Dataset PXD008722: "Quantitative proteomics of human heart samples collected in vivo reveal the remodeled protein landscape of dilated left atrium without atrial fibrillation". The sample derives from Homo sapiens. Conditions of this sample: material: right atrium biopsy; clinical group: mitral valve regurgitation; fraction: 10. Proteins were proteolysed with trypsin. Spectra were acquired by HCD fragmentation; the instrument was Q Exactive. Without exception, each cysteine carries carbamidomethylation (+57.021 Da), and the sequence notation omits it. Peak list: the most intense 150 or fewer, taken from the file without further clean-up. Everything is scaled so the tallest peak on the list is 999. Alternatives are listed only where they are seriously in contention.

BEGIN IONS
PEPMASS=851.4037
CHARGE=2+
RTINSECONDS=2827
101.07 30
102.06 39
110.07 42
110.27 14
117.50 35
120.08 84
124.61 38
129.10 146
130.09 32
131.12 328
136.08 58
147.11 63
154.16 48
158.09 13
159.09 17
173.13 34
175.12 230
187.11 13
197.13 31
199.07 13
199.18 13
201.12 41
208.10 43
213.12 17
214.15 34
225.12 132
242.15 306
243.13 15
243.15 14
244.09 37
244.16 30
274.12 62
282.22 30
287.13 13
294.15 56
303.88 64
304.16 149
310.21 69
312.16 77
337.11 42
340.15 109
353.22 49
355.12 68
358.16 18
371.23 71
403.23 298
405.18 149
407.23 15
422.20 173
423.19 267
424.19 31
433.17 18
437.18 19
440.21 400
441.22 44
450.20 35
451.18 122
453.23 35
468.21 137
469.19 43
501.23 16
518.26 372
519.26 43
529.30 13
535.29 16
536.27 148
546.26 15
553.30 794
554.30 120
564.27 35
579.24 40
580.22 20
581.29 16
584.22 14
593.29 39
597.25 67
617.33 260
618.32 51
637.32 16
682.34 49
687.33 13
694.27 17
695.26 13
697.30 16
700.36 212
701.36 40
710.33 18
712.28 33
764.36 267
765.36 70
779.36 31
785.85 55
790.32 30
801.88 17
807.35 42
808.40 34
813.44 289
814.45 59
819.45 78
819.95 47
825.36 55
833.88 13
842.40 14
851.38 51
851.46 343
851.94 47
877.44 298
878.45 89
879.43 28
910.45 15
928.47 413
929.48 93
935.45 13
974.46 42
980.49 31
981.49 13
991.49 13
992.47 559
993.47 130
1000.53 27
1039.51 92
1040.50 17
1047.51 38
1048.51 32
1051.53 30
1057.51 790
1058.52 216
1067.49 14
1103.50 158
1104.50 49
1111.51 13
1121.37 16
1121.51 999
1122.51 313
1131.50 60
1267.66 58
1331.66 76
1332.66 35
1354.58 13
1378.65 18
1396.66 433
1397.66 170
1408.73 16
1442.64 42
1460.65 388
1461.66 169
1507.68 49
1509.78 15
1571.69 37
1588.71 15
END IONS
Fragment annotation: 1121.51 is y9, 553.30 is a5, 1057.51 is y9-CH4SO, 992.47 is y8, 1396.66 is y12-CH4SO, 928.47 is y8-CH4SO, 440.21 is a4, 1460.65 is y12, 518.26 is y4, 1122.51 is y9 M+1, 242.15 is b2, 403.23 is y3, 877.44 is y7, 813.44 is y7-CH4SO, 764.36 is y6, 617.33 is y5, 175.12 is y1, 1058.52 is y9-CH4SO M+1, 700.36 is y6-CH4SO, 1397.66 is y12-CH4SO M+1, 1461.66 is y12 M+1, 1103.50 is y9-H2O, 304.16 is y2, 468.21 is b4, 225.12 is b2-NH3, 993.47 is y8 M+1, 451.18 is b4-NH3, 554.30 is a5 M+1, 340.15 is N[Ammonia-loss]EI internal, 929.48 is y8-CH4SO M+1, 878.45 is y7 M+1, 765.36 is y6 M+1, 355.12 is QN[Ammonia-loss]E internal, 814.45 is y7-CH4SO M+1, 785.85 is y13-H2O++, 825.36 is b7, 618.32 is y5 M+1, 1104.50 is y9-H2O M+1, 682.34 is a6, 441.22 is a4 M+1, 469.19 is N[Ammonia-loss]EIE internal, 519.26 is y4 M+1, 1442.64 is y12-H2O, 974.46 is y8-H2O, 807.35 is b7-H2O, 337.11 is QN[Ammonia-loss]E-H2O internal, 701.36 is y6-CH4SO M+1, 102.06 is imm(E), 1571.69 is y13-NH3, 564.27 is b5-NH3, 450.20 is b4-H2O, 214.15 is a2, 101.07 is imm(Q), 710.33 is b6, 358.16 is IED internal, 501.23 is y4-NH3, 581.29 is b5, 243.13 is EI internal, 1588.71 is y13, 243.15 is b2 M+1, 842.40 is p-H2O++, 287.13 is y2-NH3, 158.09 is y1-NH3
Matches:
  LQN[Ammonia-loss]EIEDLM[Oxidation]VDVER (prob. 75%)
  none of these (prob. 25%)
Neutral mass: 1700.793 Da